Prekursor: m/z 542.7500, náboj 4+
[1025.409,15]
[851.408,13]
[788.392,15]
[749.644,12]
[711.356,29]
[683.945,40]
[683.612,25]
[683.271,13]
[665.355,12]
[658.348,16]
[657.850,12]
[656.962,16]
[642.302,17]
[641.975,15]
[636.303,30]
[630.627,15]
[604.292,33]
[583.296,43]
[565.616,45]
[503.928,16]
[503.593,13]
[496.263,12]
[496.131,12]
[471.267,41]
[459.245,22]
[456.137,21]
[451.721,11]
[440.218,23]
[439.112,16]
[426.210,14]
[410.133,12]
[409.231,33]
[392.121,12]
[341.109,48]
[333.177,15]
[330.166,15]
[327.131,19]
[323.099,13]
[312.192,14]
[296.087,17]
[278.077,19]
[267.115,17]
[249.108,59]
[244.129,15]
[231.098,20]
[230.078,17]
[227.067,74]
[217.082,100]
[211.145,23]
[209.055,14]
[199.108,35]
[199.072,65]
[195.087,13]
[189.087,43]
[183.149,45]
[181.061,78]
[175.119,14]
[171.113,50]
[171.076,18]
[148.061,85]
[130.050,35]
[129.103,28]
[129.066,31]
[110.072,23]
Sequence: EDNDGEGHARPQSGMKPLTE (probable)
Modified residues: none
Formula: C87H138N28O35S
Error: +5.0 ppm
Protein match: Diphthine methyltransferase (DPH7, Q9BTV6)
Protein positions: 382-401
Observed mass: 2166.971 Da
Residues the ladder does not order: E1-D2, N3-D4, G5-E6, G7-H8, A9-K16, P17-L18
Fragment assignments:
a(2) 217.082
y(1) 148.061
b(2)-H2O 227.067
y(2) 249.108
b(3)-H2O 341.109
y(16)(3+) 565.616
y(1)-H2O 130.050
immonium H 110.072
y(4) 459.245
b(4)-H2O 456.137
y(2)-H2O 231.098
y(14)(3+) isotope 503.928
y(12)(2+) isotope 658.348
y(18)(3+) 641.975
int(PLT) 312.192
y(14)(3+) 503.593
y(12)(2+) 657.850

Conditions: The sample material stems from Homo sapiens. Fragmented by HCD.